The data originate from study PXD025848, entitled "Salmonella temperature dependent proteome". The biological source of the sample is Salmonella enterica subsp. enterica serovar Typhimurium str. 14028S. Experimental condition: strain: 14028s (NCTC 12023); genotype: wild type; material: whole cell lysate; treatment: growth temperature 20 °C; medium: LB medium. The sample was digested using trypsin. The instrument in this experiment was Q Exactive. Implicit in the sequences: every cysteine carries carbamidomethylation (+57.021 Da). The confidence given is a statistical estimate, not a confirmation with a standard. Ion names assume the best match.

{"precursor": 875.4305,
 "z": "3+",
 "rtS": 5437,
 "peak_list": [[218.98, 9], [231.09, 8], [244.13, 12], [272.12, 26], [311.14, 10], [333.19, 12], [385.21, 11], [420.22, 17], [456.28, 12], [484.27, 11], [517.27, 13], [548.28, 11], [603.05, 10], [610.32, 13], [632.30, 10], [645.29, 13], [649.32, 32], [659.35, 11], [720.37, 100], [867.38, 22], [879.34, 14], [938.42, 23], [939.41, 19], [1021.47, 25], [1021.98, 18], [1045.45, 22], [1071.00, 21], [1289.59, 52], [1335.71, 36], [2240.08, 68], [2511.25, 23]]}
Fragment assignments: y4 at 517.27, y5 +D at 632.30, y8 +SYY at 1045.45, y10 +PF at 1289.59, y10++ at 645.29, y17++ at 1021.47, y18++ +V at 1071.00, y19 +V at 2240.08, b3 +N(deam)GV at 272.12, b4 +I at 385.21, b5 +V at 484.27, b13 at 1335.71, b12-NH3++ at 610.32, b13-H2O++ at 659.35, a3 at 244.13, a5 at 456.28
ID: N(deam)GVIVVGHRESSVPFSYYDNQQK
P(correct): 85%
Formula: C116H174N32O38
Monoisotopic mass: 2623.2667 Da
Share of listed intensity explained: 52%
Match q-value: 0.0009
Neutral mass: 2623.270 Da